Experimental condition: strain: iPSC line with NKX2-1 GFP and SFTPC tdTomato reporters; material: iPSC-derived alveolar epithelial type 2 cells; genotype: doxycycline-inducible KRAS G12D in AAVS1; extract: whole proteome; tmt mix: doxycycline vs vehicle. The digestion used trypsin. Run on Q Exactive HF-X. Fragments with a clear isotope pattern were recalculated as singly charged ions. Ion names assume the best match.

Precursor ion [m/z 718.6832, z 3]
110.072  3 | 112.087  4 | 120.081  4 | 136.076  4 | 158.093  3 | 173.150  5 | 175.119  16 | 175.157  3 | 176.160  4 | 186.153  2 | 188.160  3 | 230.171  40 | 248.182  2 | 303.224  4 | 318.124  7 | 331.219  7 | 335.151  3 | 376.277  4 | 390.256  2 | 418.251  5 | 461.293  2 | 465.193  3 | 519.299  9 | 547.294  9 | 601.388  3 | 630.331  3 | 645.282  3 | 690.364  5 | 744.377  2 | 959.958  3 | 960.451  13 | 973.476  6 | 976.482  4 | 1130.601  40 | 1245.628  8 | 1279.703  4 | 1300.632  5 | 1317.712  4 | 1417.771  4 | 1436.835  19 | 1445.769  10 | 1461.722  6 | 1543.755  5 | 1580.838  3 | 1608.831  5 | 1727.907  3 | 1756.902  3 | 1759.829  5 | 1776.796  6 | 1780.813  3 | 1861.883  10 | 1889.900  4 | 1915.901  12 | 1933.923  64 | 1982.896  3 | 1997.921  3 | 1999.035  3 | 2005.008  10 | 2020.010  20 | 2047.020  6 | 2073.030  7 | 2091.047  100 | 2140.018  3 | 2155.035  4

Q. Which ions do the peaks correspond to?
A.
- 175.119: y1 +R
- 335.151: y2 +C[Carbamidomethyl]
- 645.282: y4 +YF
- 1130.601: y6 +K[TMT6plex]Q
- 1245.628: y7 +D
- 331.219: b1 +[TMT6plex]-T
- 418.251: b2 +S
- 547.294: b3 +E
- 158.093: y1-17
- 318.124: y2-17
- 465.193: y3-17
- 1543.755: y10-64
- 1759.829: y12-64
- 630.331: b4-64
- 744.377: b5-64
- 960.451: b7-64
- 1317.712: b8-64
- 1445.769: b9-64
- 1608.831: b10-64
- 303.224: a1
- 390.256: a2
- 519.299: a3
- 112.087: immonium R-17
- 120.081: immonium F
- 136.076: immonium Y
- 230.171: tag ion

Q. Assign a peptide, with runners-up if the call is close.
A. [TMT6plex]-TSEM[Oxidation]NTDK[TMT6plex]QYFC[Carbamidomethyl]R, probability 0.99

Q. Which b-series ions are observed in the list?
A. b1, b2 and b3.

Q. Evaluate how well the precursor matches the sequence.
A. The calculated value is m/z 718.6835, and the resulting error is -0.4 ppm.

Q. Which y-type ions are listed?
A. y1, y2, y4, y6 and y7.